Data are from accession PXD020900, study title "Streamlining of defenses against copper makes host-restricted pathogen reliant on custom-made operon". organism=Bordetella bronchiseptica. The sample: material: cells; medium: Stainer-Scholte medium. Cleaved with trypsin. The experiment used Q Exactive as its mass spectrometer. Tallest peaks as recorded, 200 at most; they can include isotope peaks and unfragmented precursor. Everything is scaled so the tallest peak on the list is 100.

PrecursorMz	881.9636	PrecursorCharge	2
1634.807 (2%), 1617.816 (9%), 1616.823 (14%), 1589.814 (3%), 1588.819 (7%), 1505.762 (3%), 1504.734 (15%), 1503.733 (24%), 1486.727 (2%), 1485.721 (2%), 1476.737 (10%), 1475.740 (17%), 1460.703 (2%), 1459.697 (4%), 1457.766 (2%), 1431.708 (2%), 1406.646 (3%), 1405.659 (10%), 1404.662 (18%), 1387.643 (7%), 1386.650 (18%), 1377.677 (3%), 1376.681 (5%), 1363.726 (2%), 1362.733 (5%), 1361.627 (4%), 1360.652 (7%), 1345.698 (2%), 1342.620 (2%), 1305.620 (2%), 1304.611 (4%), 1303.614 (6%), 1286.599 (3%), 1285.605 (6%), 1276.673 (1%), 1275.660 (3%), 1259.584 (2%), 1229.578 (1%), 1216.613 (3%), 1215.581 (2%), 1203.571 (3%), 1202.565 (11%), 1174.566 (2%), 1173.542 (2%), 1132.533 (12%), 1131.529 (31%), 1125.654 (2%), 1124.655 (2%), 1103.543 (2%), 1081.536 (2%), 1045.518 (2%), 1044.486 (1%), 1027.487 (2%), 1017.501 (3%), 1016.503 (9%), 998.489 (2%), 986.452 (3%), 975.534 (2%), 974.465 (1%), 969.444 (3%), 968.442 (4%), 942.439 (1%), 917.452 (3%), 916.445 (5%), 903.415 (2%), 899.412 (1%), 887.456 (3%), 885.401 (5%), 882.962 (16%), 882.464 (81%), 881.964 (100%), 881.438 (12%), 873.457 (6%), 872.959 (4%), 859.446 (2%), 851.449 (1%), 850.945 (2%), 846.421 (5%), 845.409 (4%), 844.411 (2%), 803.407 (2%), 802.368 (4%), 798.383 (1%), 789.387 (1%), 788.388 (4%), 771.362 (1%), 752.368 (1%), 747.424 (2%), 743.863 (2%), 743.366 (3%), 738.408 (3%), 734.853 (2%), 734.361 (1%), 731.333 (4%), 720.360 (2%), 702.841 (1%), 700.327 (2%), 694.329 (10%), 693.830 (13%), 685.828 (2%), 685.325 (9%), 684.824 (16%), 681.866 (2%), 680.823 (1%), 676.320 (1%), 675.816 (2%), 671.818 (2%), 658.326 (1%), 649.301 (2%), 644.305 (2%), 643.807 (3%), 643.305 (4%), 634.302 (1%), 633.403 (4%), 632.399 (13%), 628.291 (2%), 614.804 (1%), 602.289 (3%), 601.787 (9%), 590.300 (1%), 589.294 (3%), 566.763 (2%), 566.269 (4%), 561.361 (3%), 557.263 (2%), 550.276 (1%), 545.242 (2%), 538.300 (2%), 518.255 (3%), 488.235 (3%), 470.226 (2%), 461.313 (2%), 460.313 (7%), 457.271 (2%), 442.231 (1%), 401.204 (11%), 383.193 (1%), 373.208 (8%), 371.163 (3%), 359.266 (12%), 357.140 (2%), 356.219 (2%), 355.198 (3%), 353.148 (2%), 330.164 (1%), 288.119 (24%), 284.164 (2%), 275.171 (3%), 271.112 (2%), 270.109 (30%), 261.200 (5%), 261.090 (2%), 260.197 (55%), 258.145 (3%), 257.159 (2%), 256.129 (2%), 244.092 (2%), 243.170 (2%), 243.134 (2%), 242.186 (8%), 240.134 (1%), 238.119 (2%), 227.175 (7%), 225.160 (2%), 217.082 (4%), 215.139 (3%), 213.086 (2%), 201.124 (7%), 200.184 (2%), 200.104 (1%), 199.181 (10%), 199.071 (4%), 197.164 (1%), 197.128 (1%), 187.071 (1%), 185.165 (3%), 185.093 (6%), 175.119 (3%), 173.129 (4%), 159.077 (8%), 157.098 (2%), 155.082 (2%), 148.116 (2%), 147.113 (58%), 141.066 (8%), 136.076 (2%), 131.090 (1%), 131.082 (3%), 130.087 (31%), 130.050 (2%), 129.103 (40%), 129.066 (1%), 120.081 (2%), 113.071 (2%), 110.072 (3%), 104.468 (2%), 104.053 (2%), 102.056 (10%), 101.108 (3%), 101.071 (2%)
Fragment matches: 101.108 -> Imm-K, 102.056 -> Imm-E, 129.103 -> y1-H2O, 130.087 -> y1-NH3, 131.082 -> a2, 131.090 -> y1-NH3 isotope, 141.066 -> b2-H2O, 147.113 -> y1, 148.116 -> y1 isotope, 159.077 -> b2, 173.129 -> int IS-CO, 187.071 -> int DA, 199.071 -> int SE-H2O, 201.124 -> int IS, 215.139 -> int EI-CO, 217.082 -> int SE, 242.186 -> y2-H2O, 243.134 -> int EI, 243.170 -> y2-NH3, 260.197 -> y2, 261.200 -> y2 isotope, 270.109 -> b3-H2O, 271.112 -> b3-H2O isotope, 288.119 -> b3, 330.164 -> int SEI, 359.266 -> y3, 373.208 -> a4, 383.193 -> b4-H2O, 401.204 -> b4, 460.313 -> y4, 461.313 -> y4 isotope, 470.226 -> b5-H2O, 488.235 -> b5, 557.263 -> b6-H2O, 561.361 -> y5, 566.269 -> b11++, 601.787 -> b12++, 602.289 -> b12++ isotope, 632.399 -> y6, 633.403 -> y6 isotope, 643.305 -> b13-H2O++, 643.807 -> b13-H2O++ isotope, 644.305 -> b13-H2O++ 2nd isotope, 681.866 -> y13++, 693.830 -> b14-H2O++, 694.329 -> b14-H2O++ isotope, 702.841 -> b14++, 738.408 -> y14++, 743.366 -> b15-H2O++, 743.863 -> b15-H2O++ isotope, 747.424 -> y7, 752.368 -> b15++, 771.362 -> b8-NH3, 788.388 -> b8, 789.387 -> b8 isotope, 859.446 -> y8-NH3, 872.959 -> prec-H2O++, 873.457 -> prec-NH3++, 881.964 -> prec++, 882.464 -> prec++ isotope, 882.962 -> prec++ 2nd isotope, 887.456 -> b9, 975.534 -> y9, 998.489 -> b10-H2O, 1016.503 -> b10, 1017.501 -> b10 isotope, 1131.529 -> b11, 1132.533 -> b11 isotope, 1174.566 -> a12, 1202.565 -> b12, 1203.571 -> b12 isotope, 1285.605 -> b13-H2O, 1286.599 -> b13-H2O isotope, 1303.614 -> b13, 1304.611 -> b13 isotope, 1305.620 -> b13 2nd isotope, 1345.698 -> y13-NH3, 1362.733 -> y13, 1363.726 -> y13 isotope, 1386.650 -> b14-H2O, 1387.643 -> b14-H2O isotope, 1404.662 -> b14, 1405.659 -> b14 isotope, 1475.740 -> a15, 1476.737 -> a15 isotope, 1485.721 -> b15-H2O, 1486.727 -> b15-H2O isotope, 1503.733 -> b15, 1504.734 -> b15 isotope, 1588.819 -> a16, 1589.814 -> a16 isotope, 1616.823 -> b16, 1617.816 -> b16 isotope
Assignment: ASEISSGRVEDATTVLK 99%
Mods: none
Formula: C73H127N21O29
Calculated monoisotopic mass: 1761.9109 Da
Precursor mass error: +1.0 ppm
Explained intensity: 76%
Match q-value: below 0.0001
Taxon: Bordetella bronchiseptica
Measured neutral mass: 1761.913 Da
Order not fixed by the main ion series: A1-S2, S6-R8
Looks chimeric with: LIETMEQAGAQAGADQK (2+), giving 227.175 -> b2, 275.171 -> y2, 356.219 -> b3, 518.255 -> y5, 589.294 -> y6, 845.409 -> b7, 916.445 -> b8